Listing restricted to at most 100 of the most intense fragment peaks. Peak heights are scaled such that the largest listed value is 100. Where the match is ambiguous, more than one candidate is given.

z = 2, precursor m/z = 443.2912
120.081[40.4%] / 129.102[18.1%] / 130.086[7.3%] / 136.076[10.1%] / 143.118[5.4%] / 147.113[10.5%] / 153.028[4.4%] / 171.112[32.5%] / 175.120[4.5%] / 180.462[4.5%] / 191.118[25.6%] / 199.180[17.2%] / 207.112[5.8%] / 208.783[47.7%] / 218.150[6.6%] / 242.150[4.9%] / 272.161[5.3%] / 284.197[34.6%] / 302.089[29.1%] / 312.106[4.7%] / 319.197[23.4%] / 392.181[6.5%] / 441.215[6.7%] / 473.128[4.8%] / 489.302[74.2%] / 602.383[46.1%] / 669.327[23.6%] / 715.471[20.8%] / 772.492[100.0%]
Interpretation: IGLIGITAK
Confidence: 99%
Theoretical neutral mass: 884.5695 Da
Precursor error: -1.9 ppm
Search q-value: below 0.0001
Protein match: Zinc metalloprotease (BSQ49_06720, A0A3Q8CKD5)
Species: Liquorilactobacillus hordei
Precursor neutral mass: 884.568 Da
Ion assignments:
147.113,y1 +K
218.150,y2 +A
319.197,y3 +T
489.302,y5 +GI
602.383,y6 +I
715.471,y7 +L
772.492,y8 +G
171.112,b2 +IG
284.197,b3 +L
129.102,y1-H2O
130.086,y1-NH3
143.118,a2
272.161,internal-GIT

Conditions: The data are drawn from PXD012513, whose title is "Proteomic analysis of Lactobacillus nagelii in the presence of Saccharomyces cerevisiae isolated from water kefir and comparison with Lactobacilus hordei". Sample conditions: organism: Liquorilactobacillus hordei; strain: TMW 1.1822; material: whole culture cells; treatment: none (single culture); time: 10 hour; medium: water kefir medium. For digestion, trypsin was used. Tandem mass spectra were obtained on Q Exactive HF by means of HCD fragmentation.